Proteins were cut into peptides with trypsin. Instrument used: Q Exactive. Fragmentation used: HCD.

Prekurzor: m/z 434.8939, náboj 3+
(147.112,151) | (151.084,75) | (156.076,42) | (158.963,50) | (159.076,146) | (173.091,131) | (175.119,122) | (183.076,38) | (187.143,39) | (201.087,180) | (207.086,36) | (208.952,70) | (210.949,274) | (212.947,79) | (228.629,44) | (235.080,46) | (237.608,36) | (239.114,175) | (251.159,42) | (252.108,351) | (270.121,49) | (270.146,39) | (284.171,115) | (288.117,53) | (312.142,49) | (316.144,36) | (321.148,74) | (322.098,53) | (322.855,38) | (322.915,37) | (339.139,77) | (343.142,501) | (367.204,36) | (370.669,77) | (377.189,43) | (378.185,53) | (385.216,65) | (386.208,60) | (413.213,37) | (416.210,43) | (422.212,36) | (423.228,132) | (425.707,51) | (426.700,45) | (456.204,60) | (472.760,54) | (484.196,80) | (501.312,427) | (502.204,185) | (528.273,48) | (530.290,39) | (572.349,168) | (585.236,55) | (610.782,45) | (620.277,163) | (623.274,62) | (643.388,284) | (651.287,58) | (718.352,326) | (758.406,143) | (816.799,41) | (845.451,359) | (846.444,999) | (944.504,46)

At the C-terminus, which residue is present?
Arginine, written R.

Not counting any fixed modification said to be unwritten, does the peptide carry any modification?
No, none.

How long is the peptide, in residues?
Its length is 13 residues.

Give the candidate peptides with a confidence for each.
ASAEVSDAAPTKR
Estimated probability: 99%

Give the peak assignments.
175.119: y1 +R, 501.312: y4 +PTK, 251.159: y4++, 572.349: y5 +A, 643.388: y6 +A, 758.406: y7 +D, 845.451: y8 +S, 423.228: y8++, 944.504: y9 +V, 472.760: y9++, 159.076: b2 +AS, 528.273: y10-H2O++, 288.117: internal-SAE